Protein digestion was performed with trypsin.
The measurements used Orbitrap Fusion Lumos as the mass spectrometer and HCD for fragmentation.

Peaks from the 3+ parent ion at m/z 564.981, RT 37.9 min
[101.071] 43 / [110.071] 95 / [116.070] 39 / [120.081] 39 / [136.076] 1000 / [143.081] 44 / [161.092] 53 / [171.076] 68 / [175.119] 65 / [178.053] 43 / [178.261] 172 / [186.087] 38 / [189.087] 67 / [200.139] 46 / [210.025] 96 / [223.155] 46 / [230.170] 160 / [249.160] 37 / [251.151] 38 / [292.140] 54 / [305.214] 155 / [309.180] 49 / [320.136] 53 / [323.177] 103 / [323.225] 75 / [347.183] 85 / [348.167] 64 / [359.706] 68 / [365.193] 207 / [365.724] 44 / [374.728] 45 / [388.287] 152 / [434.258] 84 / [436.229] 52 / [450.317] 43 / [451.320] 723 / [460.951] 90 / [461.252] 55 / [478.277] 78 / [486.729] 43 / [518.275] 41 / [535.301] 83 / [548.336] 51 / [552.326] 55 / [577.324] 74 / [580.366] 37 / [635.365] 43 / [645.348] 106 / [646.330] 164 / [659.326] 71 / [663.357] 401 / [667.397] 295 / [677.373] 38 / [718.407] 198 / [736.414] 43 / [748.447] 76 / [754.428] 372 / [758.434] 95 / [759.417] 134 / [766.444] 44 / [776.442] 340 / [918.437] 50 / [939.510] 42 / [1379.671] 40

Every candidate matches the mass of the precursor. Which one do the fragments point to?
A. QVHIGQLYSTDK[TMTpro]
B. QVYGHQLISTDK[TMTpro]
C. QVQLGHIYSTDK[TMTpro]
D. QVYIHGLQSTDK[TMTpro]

Answer: A (QVHIGQLYSTDK[TMTpro]).

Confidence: 0.99
What each peak is: y1 = 451.320, y3 = 667.397, y4 = 754.428, b3 = 365.193, b4 = 478.277, b5 = 535.301, b6 = 663.357, b7 = 776.442, b8 = 939.510, y2-H2O = 548.336, y4-H2O = 736.414, b3-H2O = 347.183, b3-NH3 = 348.167, b4-NH3 = 461.252, b5-NH3 = 518.275, b6-H2O = 645.348, b6-NH3 = 646.330, b6-H2O++ = 323.177, b7-H2O = 758.434, b7-NH3 = 759.417, a1 = 101.071, a2 = 200.139, a6 = 635.365, a7 = 748.447, int ST-CO = 161.092, int ST-H2O = 171.076, int GQ = 186.087, int ST = 189.087, int HI-CO = 223.155, int HI = 251.151, int HIGQ = 436.229, imm(H) = 110.071, imm(Y) = 136.076, whole tag = 305.214